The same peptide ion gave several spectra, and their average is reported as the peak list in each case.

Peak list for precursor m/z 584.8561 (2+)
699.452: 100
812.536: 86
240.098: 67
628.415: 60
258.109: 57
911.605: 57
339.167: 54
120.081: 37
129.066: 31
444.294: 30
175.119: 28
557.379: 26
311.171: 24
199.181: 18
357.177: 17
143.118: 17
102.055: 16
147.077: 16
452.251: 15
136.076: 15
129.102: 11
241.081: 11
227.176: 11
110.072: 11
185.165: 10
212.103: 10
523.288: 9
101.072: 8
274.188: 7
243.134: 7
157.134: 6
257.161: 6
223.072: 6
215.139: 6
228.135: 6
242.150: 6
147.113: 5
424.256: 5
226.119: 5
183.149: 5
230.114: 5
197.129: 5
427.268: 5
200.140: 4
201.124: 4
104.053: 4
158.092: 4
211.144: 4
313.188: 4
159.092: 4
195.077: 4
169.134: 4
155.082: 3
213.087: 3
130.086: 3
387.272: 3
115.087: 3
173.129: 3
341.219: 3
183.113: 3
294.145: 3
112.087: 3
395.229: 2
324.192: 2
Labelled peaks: 101.072 -> immonium Q, 102.055 -> a1+, 112.087 -> immonium R-NH3, 158.092 -> y1-NH3+, 175.119 -> y1+, 200.140 -> internal-QV-CO, 228.135 -> internal-QV, 230.114 -> a2+, 240.098 -> b2-H2O+, 241.081 -> b2-NH3+, 242.150 -> internal-AIG, 257.161 -> y2-NH3+, 258.109 -> b2+, 274.188 -> y2+, 313.188 -> internal-AAIG, 339.167 -> b3-H2O+, 341.219 -> internal-QVL, 357.177 -> b3+, 387.272 -> y3+, 427.268 -> y4-NH3+, 444.294 -> y4+, 452.251 -> b4-H2O+, 523.288 -> b5-H2O+, 557.379 -> y5+, 628.415 -> y6+, 699.452 -> y7+, 812.536 -> y8+, 911.605 -> y9+
Best candidate: EQVLAAIGLVR (99%)
Mods: none; Calculated mass: 1167.6976 Da; Intensity explained: 69%; Backbone bonds with an ion: 9 of 10

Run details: The sample under study is from Escherichia coli. MS2 fragmentation method: HCD.